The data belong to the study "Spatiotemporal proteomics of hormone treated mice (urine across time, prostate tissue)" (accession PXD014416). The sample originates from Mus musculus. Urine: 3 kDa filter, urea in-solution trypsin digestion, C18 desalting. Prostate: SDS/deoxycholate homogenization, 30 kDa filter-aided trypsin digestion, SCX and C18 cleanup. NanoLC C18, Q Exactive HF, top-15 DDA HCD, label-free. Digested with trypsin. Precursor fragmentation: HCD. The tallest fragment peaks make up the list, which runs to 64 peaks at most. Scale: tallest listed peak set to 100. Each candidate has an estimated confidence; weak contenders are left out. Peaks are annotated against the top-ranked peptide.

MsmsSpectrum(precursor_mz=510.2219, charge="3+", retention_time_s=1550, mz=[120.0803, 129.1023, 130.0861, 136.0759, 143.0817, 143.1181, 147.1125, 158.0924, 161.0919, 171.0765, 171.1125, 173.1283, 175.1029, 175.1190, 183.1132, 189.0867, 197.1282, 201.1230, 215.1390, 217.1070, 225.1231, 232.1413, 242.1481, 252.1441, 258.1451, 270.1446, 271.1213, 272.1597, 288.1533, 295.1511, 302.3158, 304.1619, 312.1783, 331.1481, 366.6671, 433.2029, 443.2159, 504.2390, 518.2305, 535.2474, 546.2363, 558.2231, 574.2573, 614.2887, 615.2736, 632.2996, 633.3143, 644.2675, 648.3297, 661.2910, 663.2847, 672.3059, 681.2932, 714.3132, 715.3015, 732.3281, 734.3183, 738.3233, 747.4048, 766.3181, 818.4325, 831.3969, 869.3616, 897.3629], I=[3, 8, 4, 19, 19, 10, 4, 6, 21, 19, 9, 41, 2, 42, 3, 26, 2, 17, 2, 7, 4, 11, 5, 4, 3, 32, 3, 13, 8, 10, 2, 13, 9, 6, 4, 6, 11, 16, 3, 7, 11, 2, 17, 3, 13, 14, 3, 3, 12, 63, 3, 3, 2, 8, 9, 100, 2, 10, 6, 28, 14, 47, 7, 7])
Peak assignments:
y1 +R: 175.1190
y2 +E: 304.1619
y3 +E: 433.2029
y3 2+: 217.1070
y4 +A: 504.2390
y5 +Q: 632.2996
b2 +MR: 288.1533
b4 +EE: 546.2363
b6 +YG: 766.3181
b7 +M: 897.3629
y1-NH3: 158.0924
y5-H2O: 614.2887
y5-NH3: 615.2736
b2-NH3: 271.1213
a6: 738.3233
a7: 869.3616
imm. Y: 136.0759
Sequence: MREEYGMQAEER
ID confidence: 99%
Monoisotopic mass: 1527.6446 Da | Mass error: -0.5 ppm | Intensity explained: 26% | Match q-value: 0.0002 | From protein: Synemin (Synm, Q70IV5) | Position in protein: 258-269 | Neutral mass: 1527.644 Da